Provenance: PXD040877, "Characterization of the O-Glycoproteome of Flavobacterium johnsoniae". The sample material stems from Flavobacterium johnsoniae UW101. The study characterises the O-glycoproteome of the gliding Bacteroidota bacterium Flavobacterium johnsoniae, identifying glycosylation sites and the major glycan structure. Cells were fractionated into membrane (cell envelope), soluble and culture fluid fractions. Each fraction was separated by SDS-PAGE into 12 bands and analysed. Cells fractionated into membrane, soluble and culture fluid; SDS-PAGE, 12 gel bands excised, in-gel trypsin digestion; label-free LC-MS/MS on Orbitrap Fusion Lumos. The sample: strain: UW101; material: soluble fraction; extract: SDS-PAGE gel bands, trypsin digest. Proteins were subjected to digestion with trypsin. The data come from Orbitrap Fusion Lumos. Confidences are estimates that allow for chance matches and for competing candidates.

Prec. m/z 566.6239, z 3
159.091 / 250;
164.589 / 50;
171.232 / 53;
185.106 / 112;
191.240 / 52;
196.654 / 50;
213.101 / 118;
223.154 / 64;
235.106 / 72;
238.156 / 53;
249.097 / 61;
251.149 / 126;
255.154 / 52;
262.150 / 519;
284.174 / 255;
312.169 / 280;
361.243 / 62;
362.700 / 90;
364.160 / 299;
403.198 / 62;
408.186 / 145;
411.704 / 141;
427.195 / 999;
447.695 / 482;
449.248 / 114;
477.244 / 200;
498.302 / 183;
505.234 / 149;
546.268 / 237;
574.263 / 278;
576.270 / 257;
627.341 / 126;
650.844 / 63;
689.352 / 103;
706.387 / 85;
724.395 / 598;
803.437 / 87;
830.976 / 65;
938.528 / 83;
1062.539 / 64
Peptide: [+26.0157]-VWDFWTLPEHITK
Confidence in the match: 90%
Modified residues: an acetaldehyde adduct on the N-terminus | Mass error: -6.7 ppm | Species: Flavobacterium johnsoniae | Observed mass: 1696.850 Da
Peaks accounted for: imm W (159.091), internal HI-CO (223.154), internal HI (251.149), a2 (284.174), b2 (312.169), y3 (361.243), y6++ (362.700), internal PEH (364.160), b3 (427.195), internal LPEH (477.244), y4 (498.302), a4 (546.268), b4 (574.263), y5 (627.341), y6-H2O (706.387), y6 (724.395), y8 (938.528)